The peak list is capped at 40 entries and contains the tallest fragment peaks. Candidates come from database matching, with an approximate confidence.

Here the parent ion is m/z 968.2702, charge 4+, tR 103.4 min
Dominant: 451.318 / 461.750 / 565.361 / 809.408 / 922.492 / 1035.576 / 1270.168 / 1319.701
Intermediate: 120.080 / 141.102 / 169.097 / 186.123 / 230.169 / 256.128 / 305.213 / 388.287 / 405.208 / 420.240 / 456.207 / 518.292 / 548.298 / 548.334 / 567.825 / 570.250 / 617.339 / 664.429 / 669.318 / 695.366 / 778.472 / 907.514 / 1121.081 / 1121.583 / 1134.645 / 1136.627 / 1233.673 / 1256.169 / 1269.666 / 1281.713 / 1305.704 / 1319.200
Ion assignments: 120.080 -> imm(F), 141.102 -> internal PA-CO, 169.097 -> internal PA, 256.128 -> internal PAS, 305.213 -> tag ion, 420.240 -> b1, 451.318 -> y1, 456.207 -> internal PASAE, 548.298 -> b2, 548.334 -> y2-NH3, 565.361 -> y2, 570.250 -> internal PASAEN, 617.339 -> y9²⁺, 664.429 -> y3, 695.366 -> b3, 778.472 -> y4, 809.408 -> b4, 907.514 -> y5, 922.492 -> b5, 1035.576 -> b6, 1121.081 -> b16²⁺, 1121.583 -> b16²⁺ M+1, 1134.645 -> b7, 1136.627 -> y8, 1233.673 -> y9, 1269.666 -> b19²⁺, 1270.168 -> b19²⁺ M+1, 1281.713 -> b8, 1319.200 -> b20²⁺, 1319.701 -> b20²⁺ M+1
Interpretation: (+304.21)-DQFNLIVFSTEATQWRPSLVPASAENVNK(+304.21)
Reliability: 99%
PTMs: a TMTpro tag on the N-terminus and a TMTpro tag on K29 | Chemical formula: C162[13C]14H275N41[15N]4O52 | Monoisotopic mass: 3869.0609 Da | Precursor mass error: -2.4 ppm | Cleavages seen: 17 of 28 | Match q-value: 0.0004

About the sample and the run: The biological material was derived from Homo sapiens. The digest was prepared with trypsin. The fragmentation method was HCD, and the measurements were made on Orbitrap Exploris 480.